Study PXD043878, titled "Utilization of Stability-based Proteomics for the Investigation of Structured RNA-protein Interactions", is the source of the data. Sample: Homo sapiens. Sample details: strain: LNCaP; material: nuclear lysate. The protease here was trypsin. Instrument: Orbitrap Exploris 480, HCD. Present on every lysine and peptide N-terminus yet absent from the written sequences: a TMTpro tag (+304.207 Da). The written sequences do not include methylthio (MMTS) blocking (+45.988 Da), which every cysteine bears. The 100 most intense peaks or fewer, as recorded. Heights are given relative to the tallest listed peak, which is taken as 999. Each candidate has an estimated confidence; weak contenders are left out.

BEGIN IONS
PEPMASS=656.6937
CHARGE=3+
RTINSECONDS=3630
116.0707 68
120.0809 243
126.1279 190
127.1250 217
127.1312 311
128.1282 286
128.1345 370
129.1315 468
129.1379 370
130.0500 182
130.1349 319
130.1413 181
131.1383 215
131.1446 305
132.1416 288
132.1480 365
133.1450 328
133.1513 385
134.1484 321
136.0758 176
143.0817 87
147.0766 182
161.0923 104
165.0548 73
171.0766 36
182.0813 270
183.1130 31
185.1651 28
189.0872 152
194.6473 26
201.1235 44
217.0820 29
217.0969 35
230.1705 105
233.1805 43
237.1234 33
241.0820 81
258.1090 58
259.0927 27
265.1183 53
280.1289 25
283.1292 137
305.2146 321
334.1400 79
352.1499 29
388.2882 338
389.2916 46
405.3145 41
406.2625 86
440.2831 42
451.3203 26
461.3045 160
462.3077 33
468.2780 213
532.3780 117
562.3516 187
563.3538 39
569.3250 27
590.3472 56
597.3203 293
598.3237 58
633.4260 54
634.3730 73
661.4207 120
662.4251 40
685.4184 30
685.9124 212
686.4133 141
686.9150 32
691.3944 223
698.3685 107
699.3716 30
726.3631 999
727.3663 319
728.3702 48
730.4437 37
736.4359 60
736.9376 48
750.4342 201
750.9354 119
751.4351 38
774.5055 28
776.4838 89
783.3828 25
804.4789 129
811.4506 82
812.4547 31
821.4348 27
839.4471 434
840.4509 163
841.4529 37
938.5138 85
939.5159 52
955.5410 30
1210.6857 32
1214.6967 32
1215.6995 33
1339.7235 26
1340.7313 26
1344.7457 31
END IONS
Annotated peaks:
y1 +Y	182.08
y2 +T	283.13
b1 +Y	468.28
b2 +E	597.32
b3 +E	726.36
b4 +I	839.45
b5 +V	938.51
b6²⁺ +K	685.91
b7²⁺ +E	750.43
y2-H2O	265.12
y3-H2O	352.15
b4-H2O	821.43
a1	440.28
a2	569.33
a3	698.37
a4	811.45
int(ST-CO)	161.09
int(ST-H2O)	171.08
int(ST)	189.09
int(EE-H2O)	241.08
int(EE)	259.09
int(VK)	532.38
int(KE)	562.35
int(VKE)	661.42
int(EIVK)	774.51
imm. Y	136.08
cleaved tag	305.21
tag reporter	126.13
tag reporter	127.13
tag reporter	127.13
tag reporter	128.13
tag reporter	128.13
tag reporter	129.13
tag reporter	129.14
tag reporter	130.13
tag reporter	130.14
tag reporter	131.14
tag reporter	131.14
tag reporter	132.14
tag reporter	132.15
tag reporter	133.15
tag reporter	133.15
tag reporter	134.15
int(KE) iso1	563.35
b2 iso1	598.32
int(VKE) iso1	662.43
b6²⁺ iso1	686.41
b6²⁺ iso2	686.92
a3 iso1	699.37
b3 iso1	727.37
b3 iso2	728.37
b7²⁺ iso1	750.94
b7²⁺ iso2	751.44
a4 iso1	812.45
b4 iso1	840.45
b4 iso2	841.45
b5 iso1	939.52
Plausible peptides:
  YEEIVKEVSTY (99%)
Modified residues: only the fixed ones; Share of listed intensity explained: 77%; Measured neutral mass: 1967.059 Da